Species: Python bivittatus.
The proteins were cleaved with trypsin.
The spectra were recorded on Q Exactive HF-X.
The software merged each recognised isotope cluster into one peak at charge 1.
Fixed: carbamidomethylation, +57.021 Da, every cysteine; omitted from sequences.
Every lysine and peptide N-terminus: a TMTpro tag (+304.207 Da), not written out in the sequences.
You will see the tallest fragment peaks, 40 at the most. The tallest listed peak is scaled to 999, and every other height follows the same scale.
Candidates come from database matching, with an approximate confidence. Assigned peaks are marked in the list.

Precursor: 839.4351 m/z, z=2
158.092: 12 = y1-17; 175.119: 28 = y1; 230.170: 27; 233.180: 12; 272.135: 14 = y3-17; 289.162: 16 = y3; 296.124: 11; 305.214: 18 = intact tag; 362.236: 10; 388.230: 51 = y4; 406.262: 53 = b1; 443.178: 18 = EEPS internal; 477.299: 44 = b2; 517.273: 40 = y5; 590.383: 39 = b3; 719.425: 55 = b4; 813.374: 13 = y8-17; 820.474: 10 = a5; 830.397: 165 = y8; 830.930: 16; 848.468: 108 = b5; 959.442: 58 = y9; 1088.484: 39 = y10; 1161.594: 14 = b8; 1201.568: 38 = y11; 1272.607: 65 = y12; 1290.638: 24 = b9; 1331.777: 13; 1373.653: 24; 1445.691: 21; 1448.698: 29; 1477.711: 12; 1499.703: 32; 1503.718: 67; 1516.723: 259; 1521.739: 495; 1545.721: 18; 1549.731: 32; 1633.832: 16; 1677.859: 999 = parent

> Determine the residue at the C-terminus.
Arginine (R).

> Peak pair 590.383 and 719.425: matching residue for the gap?
Between the peaks lies a gap of 129.042, matching glutamate (E), for which the residue mass is 129.043.

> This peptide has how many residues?
Peptide length = 13 residues.

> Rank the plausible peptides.
TALEEPSEEVGGR (almost certain, 99%)